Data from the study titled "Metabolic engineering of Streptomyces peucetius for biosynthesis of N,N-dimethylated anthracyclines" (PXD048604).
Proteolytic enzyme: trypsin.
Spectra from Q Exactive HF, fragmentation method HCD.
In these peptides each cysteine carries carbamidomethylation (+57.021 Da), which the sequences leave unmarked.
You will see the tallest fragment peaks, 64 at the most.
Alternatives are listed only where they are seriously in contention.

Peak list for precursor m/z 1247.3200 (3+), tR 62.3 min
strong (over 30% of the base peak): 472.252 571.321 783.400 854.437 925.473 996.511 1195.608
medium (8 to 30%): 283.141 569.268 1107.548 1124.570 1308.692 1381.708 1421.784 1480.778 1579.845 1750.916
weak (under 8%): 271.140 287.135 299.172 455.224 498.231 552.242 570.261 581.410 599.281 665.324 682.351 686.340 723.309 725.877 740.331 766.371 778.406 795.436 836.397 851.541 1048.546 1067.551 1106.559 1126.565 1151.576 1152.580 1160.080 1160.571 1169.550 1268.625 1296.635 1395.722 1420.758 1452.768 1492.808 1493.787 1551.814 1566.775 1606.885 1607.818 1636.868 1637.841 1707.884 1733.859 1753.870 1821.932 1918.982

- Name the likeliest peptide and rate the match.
  AINDNAADDIRVLVVGNPANTNALIAQAAAPDVPAER (0.99)

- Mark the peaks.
  271.140 -> internal-VGN | 283.141 -> internal-NPA | 287.135 -> y(2)-17 | 299.172 -> b(3) | 455.224 -> y(4)-17 | 472.252 -> y(4) | 498.231 -> internal-PANTN | 569.268 -> internal-PANTNA | 571.321 -> y(5) | 599.281 -> b(6) | 682.351 -> b(13)-18^2 | 766.371 -> y(7)-17 | 783.400 -> y(7) | 854.437 -> y(8) | 925.473 -> y(9) | 996.511 -> y(10) | 1067.551 -> b(21)^2 | 1106.559 -> y(11)-18 | 1107.548 -> y(11)-17 | 1124.570 -> y(11) | 1151.576 -> b(23)-17^2 | 1160.080 -> b(23)^2 | 1169.550 -> b(11) | 1195.608 -> y(12) | 1268.625 -> b(12) | 1308.692 -> y(13) | 1381.708 -> b(13) | 1421.784 -> y(14) | 1480.778 -> b(14) | 1492.808 -> y(15) | 1579.845 -> b(15) | 1636.868 -> b(16) | 1750.916 -> b(17) | 1821.932 -> y(18) | 1918.982 -> b(19)